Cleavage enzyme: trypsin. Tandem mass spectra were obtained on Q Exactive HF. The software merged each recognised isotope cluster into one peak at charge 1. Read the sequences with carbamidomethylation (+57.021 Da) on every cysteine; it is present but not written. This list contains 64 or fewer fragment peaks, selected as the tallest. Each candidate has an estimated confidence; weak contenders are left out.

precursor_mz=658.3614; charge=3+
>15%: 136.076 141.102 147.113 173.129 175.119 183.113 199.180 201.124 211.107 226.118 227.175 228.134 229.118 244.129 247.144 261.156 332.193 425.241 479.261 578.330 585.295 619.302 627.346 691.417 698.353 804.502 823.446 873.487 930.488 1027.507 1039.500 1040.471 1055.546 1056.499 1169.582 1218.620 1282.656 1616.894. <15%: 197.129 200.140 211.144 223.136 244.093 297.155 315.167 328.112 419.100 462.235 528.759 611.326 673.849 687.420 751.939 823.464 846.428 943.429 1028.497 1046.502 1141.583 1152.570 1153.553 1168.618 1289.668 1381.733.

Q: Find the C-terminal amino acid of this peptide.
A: That is lysine (K).

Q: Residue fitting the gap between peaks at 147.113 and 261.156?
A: The gap amounts to 114.043; the matching residue is asparagine (N) at residue mass 114.043.

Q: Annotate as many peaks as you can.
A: 147.11 = y1 +K; 261.16 = y2 +N; 332.19 = y3 +A; 479.26 = y4 +F; 578.33 = y5 +V; 691.42 = y6 +L; 804.50 = y7 +L; 1616.89 = y14; 873.49 = y15^2 +E; 930.49 = y16^2 +N; 228.13 = b2 +LN; 1056.50 = b9; 528.76 = b9^2; 1169.58 = b10 +I; 585.30 = b10^2; 1282.66 = b11 +L; 244.13 = y2-NH3; 315.17 = y3-NH3; 462.24 = y4-NH3; 211.11 = b2-NH3; 200.14 = a2; 1028.50 = a9; 1141.58 = a10; 199.18 = internal IL-CO; 227.18 = internal IL; 244.09 = internal NE; 247.14 = internal VF

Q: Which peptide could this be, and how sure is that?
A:
1. LNEDELRDAILLVFANK: 0.99

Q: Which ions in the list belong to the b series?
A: b2, b9, b10 and b11.

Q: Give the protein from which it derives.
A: ADP-ribosylation factor (BJF96_g4826, A0A444S3G1), residues 154 to 170.